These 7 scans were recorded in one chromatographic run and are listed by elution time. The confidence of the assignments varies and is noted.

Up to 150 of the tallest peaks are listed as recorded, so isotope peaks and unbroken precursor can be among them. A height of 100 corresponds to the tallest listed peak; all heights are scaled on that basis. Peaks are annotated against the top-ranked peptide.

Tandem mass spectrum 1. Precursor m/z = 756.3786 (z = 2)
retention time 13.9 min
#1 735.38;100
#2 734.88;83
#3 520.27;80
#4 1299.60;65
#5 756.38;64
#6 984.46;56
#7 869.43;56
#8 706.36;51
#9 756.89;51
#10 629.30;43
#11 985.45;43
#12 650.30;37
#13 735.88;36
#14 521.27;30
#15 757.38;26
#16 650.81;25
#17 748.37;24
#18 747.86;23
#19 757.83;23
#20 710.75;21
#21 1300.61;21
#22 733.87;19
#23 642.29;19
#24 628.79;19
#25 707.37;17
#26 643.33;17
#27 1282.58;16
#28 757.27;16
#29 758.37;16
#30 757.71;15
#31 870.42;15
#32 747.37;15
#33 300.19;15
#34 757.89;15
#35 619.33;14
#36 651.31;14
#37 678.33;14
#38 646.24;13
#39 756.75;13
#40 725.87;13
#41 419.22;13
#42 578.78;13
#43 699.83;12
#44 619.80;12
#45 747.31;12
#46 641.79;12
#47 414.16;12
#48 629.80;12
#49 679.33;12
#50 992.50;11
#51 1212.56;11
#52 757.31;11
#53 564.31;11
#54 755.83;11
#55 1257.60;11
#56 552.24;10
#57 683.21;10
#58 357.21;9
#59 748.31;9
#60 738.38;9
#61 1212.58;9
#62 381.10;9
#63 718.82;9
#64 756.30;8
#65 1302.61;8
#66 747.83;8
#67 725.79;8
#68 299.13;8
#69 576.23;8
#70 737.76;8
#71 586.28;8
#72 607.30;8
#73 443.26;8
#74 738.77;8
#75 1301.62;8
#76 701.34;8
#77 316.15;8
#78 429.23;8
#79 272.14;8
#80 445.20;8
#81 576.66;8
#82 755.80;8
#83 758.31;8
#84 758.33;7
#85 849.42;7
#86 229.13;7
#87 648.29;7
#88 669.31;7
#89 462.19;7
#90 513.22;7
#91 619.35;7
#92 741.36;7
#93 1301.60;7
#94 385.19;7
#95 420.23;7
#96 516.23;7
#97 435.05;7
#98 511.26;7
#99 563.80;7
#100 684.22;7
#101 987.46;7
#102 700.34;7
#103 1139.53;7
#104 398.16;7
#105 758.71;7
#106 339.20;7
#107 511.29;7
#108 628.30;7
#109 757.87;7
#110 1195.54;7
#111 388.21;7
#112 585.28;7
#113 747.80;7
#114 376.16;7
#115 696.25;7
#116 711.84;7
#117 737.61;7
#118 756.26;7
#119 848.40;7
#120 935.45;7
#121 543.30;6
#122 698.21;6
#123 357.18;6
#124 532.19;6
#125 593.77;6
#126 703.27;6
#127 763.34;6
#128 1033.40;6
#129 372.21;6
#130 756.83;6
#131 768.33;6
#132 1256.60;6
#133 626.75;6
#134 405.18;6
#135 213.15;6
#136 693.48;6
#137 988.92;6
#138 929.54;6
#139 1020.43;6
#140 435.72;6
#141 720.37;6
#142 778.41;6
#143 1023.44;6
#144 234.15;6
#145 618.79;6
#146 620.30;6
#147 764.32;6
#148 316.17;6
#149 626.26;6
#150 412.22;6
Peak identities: 213.15 (b2), 234.15 (y2), 300.19 (b3), 339.20 (b4-H2O), 357.21 (b4), 419.22 (y4), 420.23 (y4 isotope), 511.29 (b5-NH3), 520.27 (y5), 521.27 (y5 isotope), 619.33 (y6), 641.79 (y12-NH3 2+), 643.33 (b6), 650.30 (y12 2+), 650.81 (y12 2+ isotope), 651.31 (y12 2+ 2nd isotope), 699.83 (y13 2+), 700.34 (y13 2+ isotope), 706.36 (y7), 707.37 (y7 isotope), 747.37 (p-H2O 2+), 747.86 (p-NH3 2+), 748.37 (p-NH3 2+ isotope), 756.38 (p 2+), 756.89 (p 2+ isotope), 757.38 (p 2+ 2nd isotope), 869.43 (y8), 984.46 (y9), 985.45 (y9 isotope), 992.50 (b9), 1195.54 (y11-NH3), 1212.58 (y11), 1282.58 (y12-NH3), 1299.60 (y12), 1300.61 (y12 isotope), 1301.62 (y12 2nd isotope)
What it could be:
  IVSGK[+43.0058]DYSVTANSK (prob. 90%)
Calculated monoisotopic mass: 1510.7627 Da

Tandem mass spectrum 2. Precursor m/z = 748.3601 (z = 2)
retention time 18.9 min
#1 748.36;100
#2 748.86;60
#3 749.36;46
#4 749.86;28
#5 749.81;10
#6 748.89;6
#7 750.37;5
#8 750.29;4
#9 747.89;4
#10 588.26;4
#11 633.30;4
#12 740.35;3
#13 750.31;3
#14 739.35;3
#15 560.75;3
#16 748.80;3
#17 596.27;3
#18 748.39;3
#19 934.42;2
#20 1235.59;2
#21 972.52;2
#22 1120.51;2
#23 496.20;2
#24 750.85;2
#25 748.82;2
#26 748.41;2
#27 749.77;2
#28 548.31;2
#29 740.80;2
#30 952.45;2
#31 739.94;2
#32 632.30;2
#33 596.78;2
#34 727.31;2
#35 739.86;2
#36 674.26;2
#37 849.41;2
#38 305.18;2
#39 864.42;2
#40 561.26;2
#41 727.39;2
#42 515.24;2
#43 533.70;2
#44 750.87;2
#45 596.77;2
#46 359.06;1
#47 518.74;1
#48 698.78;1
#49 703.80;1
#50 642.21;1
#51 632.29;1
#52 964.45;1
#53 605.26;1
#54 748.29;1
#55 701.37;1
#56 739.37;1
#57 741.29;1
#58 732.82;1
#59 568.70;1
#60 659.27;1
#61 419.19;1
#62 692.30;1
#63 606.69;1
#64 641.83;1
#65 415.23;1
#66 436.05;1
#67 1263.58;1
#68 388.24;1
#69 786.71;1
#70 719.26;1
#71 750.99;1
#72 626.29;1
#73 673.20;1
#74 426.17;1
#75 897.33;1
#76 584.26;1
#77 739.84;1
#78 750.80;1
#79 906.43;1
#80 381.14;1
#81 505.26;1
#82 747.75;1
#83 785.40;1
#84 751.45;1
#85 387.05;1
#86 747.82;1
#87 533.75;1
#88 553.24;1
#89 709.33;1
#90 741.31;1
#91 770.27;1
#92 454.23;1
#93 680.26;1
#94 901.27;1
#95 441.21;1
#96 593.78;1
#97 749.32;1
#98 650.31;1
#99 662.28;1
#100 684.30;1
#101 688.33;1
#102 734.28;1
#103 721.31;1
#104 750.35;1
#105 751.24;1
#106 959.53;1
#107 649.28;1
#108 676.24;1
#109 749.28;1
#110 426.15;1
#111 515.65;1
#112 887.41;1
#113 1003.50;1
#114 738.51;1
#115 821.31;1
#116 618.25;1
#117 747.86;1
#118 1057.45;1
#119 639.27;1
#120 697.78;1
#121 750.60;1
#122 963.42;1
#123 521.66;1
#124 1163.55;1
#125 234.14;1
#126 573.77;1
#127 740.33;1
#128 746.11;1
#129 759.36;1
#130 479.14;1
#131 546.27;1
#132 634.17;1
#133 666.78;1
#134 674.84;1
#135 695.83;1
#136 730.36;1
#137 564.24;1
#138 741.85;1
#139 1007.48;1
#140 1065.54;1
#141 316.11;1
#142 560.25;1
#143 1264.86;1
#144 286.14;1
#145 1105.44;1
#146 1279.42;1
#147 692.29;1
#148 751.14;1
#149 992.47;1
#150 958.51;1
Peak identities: none made
What it could be: unassigned

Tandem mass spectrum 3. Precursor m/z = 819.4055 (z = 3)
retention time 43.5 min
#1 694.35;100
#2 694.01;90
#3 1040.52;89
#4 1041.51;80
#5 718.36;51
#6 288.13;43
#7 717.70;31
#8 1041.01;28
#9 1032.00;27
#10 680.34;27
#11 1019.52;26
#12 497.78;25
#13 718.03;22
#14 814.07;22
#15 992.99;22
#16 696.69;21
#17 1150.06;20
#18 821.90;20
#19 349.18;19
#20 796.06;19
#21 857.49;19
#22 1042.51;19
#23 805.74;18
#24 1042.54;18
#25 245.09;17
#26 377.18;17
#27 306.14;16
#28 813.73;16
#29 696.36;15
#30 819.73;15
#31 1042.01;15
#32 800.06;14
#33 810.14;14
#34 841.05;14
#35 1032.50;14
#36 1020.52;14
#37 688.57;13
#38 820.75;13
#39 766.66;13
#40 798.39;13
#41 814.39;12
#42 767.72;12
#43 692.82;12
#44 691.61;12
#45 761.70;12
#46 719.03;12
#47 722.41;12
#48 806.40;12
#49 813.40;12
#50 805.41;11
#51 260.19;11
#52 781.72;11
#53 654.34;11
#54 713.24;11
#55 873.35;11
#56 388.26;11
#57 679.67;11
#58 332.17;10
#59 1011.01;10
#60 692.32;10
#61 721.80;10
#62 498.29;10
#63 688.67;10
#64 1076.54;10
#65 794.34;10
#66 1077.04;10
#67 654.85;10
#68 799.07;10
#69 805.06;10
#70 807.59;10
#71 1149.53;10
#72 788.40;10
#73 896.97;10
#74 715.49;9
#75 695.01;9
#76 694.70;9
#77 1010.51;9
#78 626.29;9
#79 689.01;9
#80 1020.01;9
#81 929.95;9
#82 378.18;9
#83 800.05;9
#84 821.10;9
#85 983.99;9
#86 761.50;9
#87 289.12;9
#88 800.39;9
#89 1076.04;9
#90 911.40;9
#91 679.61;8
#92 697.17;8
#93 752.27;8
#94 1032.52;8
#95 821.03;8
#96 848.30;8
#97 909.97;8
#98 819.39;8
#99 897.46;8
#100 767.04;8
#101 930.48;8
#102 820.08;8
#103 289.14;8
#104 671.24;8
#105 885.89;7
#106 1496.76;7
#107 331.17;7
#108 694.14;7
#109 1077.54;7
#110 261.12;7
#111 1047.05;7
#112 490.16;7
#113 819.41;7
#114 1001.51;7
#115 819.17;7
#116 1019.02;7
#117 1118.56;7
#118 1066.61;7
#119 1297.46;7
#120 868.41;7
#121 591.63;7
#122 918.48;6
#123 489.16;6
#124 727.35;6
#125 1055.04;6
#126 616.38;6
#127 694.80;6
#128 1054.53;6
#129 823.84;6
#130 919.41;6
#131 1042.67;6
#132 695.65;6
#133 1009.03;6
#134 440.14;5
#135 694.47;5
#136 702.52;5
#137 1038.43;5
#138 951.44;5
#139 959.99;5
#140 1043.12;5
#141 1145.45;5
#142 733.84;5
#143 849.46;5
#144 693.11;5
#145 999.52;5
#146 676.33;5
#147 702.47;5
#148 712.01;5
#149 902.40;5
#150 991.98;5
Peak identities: 260.19 (y2), 288.13 (b3-H2O), 289.14 (b3-H2O isotope), 349.18 (a4), 377.18 (b4), 378.18 (b4 isotope), 388.26 (y3), 497.78 (y8 2+), 654.34 (y11 2+), 717.70 (y18 3+), 718.03 (y18 3+ isotope), 718.36 (y18 3+ 2nd isotope), 813.40 (p-H2O 3+), 813.73 (p-H2O 3+ isotope), 814.07 (p-H2O 3+ 2nd isotope), 857.49 (y7), 909.97 (y15-NH3 2+), 918.48 (y15 2+), 959.99 (y16-CH4SO 2+), 991.98 (y16 2+), 1032.00 (y17-NH3 2+), 1032.50 (y17-NH3 2+ isotope), 1040.52 (y17 2+), 1041.01 (y17 2+ isotope), 1076.04 (y18 2+), 1076.54 (y18 2+ isotope), 1077.04 (y18 2+ 2nd isotope), 1077.54 (y18 2+ 3rd isotope), 1149.53 (b10)
What it could be:
  ASFAPM[+15.9949]EDK[+43.0058]LNQAHLEVQQLK (prob. 35%)

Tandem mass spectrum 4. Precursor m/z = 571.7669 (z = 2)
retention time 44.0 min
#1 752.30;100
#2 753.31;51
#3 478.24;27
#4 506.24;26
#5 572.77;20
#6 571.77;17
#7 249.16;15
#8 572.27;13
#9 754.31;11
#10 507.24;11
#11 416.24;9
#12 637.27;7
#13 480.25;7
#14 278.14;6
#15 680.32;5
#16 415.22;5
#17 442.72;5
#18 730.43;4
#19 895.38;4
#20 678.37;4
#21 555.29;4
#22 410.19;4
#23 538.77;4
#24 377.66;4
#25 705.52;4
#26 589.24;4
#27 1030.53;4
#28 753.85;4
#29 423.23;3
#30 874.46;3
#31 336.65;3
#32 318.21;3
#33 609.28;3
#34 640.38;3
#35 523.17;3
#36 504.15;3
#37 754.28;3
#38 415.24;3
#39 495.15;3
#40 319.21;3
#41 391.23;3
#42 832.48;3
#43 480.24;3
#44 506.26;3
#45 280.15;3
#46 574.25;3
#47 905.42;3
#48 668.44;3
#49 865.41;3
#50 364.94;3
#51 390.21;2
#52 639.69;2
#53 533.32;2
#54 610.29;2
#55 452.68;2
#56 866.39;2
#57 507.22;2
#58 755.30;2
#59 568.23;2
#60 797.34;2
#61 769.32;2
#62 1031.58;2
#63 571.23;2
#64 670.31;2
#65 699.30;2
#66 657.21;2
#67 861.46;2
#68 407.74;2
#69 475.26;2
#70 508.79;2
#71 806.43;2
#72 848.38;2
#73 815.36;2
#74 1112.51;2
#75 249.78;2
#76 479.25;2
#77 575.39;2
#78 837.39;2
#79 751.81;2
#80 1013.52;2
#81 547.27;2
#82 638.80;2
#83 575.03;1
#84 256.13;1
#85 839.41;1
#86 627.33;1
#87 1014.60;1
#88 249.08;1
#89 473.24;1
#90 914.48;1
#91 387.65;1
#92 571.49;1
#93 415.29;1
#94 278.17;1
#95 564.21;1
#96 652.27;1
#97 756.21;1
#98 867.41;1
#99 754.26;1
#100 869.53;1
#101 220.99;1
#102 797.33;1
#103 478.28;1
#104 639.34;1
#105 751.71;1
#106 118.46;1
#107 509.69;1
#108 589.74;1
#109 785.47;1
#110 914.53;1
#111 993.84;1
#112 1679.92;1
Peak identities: none made
What it could be: unknown

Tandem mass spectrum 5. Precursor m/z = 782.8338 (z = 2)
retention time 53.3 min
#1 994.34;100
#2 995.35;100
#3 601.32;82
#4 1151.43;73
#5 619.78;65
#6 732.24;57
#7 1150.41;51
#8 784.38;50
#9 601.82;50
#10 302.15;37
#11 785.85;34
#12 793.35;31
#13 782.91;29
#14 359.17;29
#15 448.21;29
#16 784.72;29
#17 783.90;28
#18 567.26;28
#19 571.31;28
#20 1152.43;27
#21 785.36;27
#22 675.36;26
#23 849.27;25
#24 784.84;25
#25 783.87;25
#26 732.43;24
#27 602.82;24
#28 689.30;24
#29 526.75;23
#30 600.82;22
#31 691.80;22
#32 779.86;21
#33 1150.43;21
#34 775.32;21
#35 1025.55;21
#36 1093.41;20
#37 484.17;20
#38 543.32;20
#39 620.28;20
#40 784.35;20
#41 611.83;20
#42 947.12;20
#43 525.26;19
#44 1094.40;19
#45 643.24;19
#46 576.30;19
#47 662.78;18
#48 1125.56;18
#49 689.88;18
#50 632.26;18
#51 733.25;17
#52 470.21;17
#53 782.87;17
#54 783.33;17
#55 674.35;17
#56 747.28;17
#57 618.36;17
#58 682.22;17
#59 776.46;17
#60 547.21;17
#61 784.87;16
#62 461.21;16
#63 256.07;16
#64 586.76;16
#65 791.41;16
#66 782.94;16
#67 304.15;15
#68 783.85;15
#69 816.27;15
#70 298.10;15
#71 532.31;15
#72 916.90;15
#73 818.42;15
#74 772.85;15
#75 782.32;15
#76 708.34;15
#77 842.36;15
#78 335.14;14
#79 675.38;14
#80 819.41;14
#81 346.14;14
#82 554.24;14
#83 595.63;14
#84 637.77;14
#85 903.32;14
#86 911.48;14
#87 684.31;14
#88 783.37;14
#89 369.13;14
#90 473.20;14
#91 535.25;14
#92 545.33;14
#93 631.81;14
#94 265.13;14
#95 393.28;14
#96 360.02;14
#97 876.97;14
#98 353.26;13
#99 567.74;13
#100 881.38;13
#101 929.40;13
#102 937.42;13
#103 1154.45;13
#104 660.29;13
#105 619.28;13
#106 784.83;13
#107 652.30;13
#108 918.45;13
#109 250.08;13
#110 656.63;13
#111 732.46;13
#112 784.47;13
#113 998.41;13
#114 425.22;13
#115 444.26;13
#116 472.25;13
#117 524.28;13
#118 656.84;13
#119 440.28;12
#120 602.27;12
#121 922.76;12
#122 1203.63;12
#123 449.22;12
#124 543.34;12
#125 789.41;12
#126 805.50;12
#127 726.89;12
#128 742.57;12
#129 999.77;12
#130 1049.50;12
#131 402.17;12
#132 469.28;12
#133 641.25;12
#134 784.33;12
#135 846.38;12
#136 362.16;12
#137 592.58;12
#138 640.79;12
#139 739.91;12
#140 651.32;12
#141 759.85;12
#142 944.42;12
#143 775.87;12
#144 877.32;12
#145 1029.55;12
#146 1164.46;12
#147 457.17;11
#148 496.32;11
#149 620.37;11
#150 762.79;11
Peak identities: 250.08 (y2), 302.15 (b3), 444.26 (a5), 472.25 (b5), 543.32 (a6), 547.21 (y10 2+), 571.31 (b6), 632.26 (y12 2+), 732.24 (y7), 733.25 (y7 isotope), 994.34 (y9), 995.35 (y9 isotope), 1093.41 (y10), 1150.43 (y11)
What it could be:
  GMLLGVFDGHAGC[+57.0215]AC[+57.0215] (prob. 70%)

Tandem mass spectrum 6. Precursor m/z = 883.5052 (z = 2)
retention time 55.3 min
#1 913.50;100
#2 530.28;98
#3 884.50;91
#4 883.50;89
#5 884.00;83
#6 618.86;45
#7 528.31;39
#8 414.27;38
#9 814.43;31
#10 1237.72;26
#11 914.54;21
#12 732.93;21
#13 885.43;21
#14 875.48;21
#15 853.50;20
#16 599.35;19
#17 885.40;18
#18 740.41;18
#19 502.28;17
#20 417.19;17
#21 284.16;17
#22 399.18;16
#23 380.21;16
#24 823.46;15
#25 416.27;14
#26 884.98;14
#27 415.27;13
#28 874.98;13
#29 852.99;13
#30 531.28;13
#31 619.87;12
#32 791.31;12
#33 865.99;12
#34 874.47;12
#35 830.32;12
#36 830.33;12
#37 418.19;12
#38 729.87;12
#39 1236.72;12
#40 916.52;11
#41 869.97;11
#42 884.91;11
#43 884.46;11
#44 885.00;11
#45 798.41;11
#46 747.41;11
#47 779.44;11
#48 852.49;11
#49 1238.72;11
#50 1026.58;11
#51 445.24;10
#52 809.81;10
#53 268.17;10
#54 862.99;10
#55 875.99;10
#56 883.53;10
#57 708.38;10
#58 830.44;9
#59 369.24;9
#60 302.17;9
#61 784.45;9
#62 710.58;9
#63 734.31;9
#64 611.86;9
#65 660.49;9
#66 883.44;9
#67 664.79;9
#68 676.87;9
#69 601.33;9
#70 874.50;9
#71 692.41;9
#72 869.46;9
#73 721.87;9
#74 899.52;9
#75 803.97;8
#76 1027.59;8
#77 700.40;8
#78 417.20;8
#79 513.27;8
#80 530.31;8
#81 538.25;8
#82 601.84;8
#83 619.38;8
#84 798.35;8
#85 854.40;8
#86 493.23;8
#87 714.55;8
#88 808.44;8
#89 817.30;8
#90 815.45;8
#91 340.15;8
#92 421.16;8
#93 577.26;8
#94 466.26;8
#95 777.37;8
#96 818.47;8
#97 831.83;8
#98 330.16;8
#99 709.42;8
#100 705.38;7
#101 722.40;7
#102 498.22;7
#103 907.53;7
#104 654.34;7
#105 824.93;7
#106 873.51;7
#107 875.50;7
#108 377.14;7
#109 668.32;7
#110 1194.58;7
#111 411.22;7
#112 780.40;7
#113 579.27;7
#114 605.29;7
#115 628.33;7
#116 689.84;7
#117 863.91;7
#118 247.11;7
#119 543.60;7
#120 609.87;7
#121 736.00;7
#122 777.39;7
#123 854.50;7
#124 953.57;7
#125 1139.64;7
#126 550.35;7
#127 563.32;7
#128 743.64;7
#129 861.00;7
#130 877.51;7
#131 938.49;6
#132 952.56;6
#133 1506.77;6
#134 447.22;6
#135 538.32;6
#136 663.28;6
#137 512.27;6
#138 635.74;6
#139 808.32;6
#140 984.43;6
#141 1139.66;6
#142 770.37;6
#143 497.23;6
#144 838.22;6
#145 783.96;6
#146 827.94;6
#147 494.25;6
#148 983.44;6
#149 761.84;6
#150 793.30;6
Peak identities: 284.16 (b3-H2O), 302.17 (b3), 414.27 (y4), 415.27 (y4 isotope), 417.19 (int. STLD), 502.28 (a5), 512.27 (b5-H2O), 528.31 (y5), 530.28 (b5), 531.28 (b5 isotope), 599.35 (y6), 609.87 (y12-H2O 2+), 618.86 (y12 2+), 700.40 (y7), 722.40 (b7-H2O), 732.93 (y14 2+), 740.41 (b7), 814.43 (y8), 853.50 (b8), 874.50 (p-H2O 2+), 883.50 (p 2+), 884.00 (p 2+ isotope), 884.50 (p 2+ 2nd isotope), 885.00 (p 2+ 3rd isotope), 913.50 (y9), 952.56 (b9), 953.57 (b9 isotope), 1026.58 (y10), 1139.66 (y11), 1236.72 (y12)
What it could be:
  ISTLDPLIVNTANPGIK (prob. 90%)
Calculated monoisotopic mass: 1764.9985 Da

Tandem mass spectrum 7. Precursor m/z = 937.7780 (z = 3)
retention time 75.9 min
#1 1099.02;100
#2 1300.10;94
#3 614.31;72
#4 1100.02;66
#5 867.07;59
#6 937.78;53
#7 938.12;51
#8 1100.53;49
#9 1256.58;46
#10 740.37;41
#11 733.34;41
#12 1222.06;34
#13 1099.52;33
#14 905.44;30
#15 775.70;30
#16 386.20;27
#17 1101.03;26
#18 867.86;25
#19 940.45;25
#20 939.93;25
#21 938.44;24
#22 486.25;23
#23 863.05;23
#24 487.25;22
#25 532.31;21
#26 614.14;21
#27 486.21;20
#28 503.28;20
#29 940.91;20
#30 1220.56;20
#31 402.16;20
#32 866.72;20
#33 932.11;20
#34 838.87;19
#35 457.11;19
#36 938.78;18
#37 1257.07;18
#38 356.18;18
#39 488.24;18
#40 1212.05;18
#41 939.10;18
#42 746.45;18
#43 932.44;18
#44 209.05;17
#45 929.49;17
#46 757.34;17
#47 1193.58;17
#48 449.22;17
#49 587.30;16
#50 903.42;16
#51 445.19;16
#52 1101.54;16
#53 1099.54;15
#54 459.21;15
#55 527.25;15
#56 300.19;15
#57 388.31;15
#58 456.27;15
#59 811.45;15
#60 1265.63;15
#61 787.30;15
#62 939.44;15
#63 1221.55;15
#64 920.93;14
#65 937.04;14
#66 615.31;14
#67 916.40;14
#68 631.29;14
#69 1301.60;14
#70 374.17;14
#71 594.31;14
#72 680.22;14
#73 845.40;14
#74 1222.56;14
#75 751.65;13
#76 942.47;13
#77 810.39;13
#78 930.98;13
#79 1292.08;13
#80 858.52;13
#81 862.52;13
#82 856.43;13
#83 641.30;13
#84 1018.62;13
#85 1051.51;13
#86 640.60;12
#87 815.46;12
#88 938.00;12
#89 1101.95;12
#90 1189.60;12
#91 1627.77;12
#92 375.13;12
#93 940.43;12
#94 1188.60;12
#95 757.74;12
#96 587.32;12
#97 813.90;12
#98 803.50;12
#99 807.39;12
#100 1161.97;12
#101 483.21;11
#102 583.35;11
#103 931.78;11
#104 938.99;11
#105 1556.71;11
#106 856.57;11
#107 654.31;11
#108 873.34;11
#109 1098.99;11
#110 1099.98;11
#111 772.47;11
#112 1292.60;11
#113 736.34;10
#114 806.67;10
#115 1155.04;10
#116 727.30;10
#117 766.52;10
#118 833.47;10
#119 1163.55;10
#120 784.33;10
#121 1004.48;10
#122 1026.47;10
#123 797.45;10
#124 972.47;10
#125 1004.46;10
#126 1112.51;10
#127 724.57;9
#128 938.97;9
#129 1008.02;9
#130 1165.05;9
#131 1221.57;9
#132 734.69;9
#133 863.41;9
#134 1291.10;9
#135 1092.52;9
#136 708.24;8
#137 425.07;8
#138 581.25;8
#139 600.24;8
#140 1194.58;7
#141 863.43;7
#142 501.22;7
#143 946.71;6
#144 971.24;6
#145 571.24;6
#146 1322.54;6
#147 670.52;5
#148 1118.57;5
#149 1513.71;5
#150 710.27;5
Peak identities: 300.19 (b3), 486.25 (b5), 614.31 (b6), 615.31 (b6 isotope), 641.30 (y5), 740.37 (y6), 813.90 (y13 2+), 863.43 (y14 2+), 1004.48 (y8), 1099.02 (y18 2+), 1099.52 (y18 2+ isotope), 1100.02 (y18 2+ 2nd isotope), 1188.60 (y10), 1189.60 (y10 isotope), 1212.05 (y20-NH3 2+), 1220.56 (y20 2+)
What it could be:
  VISADQPC[+57.0215]VDVFYQALTYVQSNHR picked at isotope +1 (prob. 85%)
  VISADQ[+0.9840]PC[+57.0215]VDVFYQALTYVQSNHR (prob. 5%)
The 1 Da shift has two readings: isotope or deamidation.
Calculated monoisotopic mass: 2809.3494 Da

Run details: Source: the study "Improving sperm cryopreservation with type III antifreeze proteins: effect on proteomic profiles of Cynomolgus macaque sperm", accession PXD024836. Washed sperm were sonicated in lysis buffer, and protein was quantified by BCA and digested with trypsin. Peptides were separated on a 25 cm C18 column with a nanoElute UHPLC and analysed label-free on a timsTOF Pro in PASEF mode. Sample conditions: organism: Macaca fascicularis; material: sperm. Cleaved with trypsin. The spectra were recorded on timsTOF Pro.